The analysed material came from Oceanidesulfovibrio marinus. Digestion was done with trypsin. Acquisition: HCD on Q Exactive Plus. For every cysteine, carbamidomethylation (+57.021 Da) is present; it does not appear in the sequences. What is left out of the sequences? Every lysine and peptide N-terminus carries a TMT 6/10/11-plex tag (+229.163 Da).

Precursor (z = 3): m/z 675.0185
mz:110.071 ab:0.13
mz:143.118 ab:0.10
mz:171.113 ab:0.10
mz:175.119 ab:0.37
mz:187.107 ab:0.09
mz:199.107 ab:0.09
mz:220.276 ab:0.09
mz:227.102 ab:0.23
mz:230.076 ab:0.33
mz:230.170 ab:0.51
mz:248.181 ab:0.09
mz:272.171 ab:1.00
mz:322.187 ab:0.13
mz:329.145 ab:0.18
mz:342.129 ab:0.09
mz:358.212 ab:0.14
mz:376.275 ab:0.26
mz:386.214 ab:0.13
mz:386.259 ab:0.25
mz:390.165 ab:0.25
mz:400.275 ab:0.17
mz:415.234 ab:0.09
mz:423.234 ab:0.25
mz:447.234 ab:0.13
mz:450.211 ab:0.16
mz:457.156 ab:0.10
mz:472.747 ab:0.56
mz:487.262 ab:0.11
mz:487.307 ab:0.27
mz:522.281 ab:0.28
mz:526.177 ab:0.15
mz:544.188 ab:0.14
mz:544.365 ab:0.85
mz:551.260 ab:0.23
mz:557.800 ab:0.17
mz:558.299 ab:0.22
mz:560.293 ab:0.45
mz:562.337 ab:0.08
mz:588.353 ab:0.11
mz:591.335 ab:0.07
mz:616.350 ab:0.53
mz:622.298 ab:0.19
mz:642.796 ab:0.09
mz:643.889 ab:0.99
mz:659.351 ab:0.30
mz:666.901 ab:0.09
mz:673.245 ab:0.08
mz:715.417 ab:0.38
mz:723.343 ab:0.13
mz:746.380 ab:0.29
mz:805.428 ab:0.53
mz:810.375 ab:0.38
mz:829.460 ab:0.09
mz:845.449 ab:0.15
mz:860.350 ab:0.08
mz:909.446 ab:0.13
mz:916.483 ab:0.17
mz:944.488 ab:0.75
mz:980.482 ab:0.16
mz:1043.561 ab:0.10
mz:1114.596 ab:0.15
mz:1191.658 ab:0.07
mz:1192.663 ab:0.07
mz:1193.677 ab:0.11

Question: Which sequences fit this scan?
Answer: AVSEVNDVAVSTATGM(ox)AR (0.99)

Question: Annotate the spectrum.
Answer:
y(1)	175.119
y(4)	450.211
y(5)	551.260
y(6)	622.298
y(7)	723.343
y(8)	810.375
y(9)	909.446
y(10)	980.482
b(2)	400.275
b(3)	487.307
b(4)	616.350
b(5)	715.417
b(6)	829.460
b(7)	944.488
b(8)	1043.561
b(9)	1114.596
y(4)-CH4SO	386.214
y(5)-CH4SO	487.262
y(6)-CH4SO	558.299
y(8)-CH4SO	746.380
y(9)-CH4SO	845.449
y(10)-CH4SO	916.483
a(4)	588.353
internal-VND	329.145
whole tag	230.170

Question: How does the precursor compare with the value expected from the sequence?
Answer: The error is +4.1 ppm relative to the theoretical m/z of 675.0158.